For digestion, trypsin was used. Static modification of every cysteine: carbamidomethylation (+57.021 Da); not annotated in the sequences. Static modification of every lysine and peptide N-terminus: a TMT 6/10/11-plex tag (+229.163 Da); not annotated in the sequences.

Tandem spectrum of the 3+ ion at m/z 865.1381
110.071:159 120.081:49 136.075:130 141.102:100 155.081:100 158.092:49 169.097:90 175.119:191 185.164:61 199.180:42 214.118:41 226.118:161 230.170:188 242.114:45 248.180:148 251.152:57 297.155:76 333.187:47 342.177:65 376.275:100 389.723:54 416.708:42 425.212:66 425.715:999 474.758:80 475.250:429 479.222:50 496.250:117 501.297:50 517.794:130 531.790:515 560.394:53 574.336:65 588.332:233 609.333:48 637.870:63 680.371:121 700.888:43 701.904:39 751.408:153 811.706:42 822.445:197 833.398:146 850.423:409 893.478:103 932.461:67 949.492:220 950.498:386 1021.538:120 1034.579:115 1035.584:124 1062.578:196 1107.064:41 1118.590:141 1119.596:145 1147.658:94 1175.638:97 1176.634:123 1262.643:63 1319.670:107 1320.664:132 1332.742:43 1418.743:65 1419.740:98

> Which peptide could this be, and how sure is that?
RDAYDVLIVGSGPAGAAAAIYSAR (secure)

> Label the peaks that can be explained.
136.075: immonium Y
141.102: internal PA-CO
155.081: internal GP
158.092: y1-NH3
169.097: internal PA
175.119: y1
214.118: internal AAA
226.118: internal GPA
230.170: cleaved tag
242.114: internal SGP
251.152: b2^2+
297.155: internal PAGA
333.187: y3
416.708: b5-H2O^2+
425.715: b5^2+
475.250: b6^2+
479.222: y4-NH3
496.250: y4
501.297: b2
531.790: b7^2+
588.332: b8^2+
609.333: y5
637.870: b9^2+
680.371: y6
700.888: b11-H2O^2+
751.408: y7
822.445: y8
833.398: b5-NH3
850.423: b5
893.478: y9
932.461: b6-NH3
949.492: b6
950.498: y10
1021.538: y11
1034.579: a7
1035.584: a7 iso1
1062.578: b7
1118.590: y12
1119.596: y12 iso1
1262.643: y14
1319.670: y15
1320.664: y15 iso1
1418.743: y16
1419.740: y16 iso1

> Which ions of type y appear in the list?
y1, y3, y4, y5, y6, y7, y8, y9, y10, y11, y12, y14, y15 and y16.

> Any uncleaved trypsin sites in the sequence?
Yes, 1: after R1.

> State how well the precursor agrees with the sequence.
+2.4 ppm, based on a calculated m/z of 865.1360.